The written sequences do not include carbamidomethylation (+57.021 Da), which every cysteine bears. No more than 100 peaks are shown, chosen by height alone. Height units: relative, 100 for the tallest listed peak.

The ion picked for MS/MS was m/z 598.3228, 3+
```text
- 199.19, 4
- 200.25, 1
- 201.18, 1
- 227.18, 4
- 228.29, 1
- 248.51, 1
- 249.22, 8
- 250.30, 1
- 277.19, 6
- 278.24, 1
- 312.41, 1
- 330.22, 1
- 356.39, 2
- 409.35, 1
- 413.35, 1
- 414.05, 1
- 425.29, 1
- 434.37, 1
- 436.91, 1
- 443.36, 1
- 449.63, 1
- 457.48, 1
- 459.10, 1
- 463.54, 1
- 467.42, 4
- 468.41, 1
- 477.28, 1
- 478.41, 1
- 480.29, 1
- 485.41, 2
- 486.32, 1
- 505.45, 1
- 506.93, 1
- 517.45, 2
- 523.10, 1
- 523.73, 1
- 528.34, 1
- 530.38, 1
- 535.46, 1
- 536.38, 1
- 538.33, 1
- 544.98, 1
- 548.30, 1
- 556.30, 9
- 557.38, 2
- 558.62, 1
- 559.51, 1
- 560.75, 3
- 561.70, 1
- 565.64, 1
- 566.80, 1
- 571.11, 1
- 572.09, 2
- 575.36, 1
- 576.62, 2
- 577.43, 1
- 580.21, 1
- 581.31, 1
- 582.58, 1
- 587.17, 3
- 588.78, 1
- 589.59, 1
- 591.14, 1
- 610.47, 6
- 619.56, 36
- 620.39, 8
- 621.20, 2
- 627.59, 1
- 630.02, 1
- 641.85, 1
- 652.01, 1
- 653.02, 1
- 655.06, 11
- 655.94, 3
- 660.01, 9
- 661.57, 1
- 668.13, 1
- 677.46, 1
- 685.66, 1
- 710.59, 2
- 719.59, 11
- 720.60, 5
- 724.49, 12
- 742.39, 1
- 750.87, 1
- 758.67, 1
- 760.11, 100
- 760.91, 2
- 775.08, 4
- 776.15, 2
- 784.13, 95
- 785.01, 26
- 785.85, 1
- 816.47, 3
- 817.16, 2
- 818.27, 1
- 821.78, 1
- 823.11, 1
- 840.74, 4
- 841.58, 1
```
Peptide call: IIEEAPAPGLNEEVRR
P(correct): 99%
Theoretical neutral mass: 1791.9479 Da; Error: -0.7 ppm; Bonds covered: 6 of 15; Measured neutral mass: 1791.947 Da; Residues the ladder does not order: P6-A7, P8-R16
Ions assigned: y14++ (784.13), y11++ (619.56), b7 (724.49), y12++ (655.06), y13++ (719.59), b5 (556.30), y11-H2O++ (610.47), y14-H2O++ (775.08), y15++ (840.74), a2 (199.19), b4-H2O (467.42), b2 (227.18), b5 13C (557.38), b4 (485.41), b4-H2O 13C (468.41)

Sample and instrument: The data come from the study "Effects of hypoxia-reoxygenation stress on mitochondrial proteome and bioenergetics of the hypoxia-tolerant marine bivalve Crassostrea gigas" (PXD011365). Source species: Magallana gigas. Digestion protease: trypsin. Fragment tolerance: 0.5 m/z.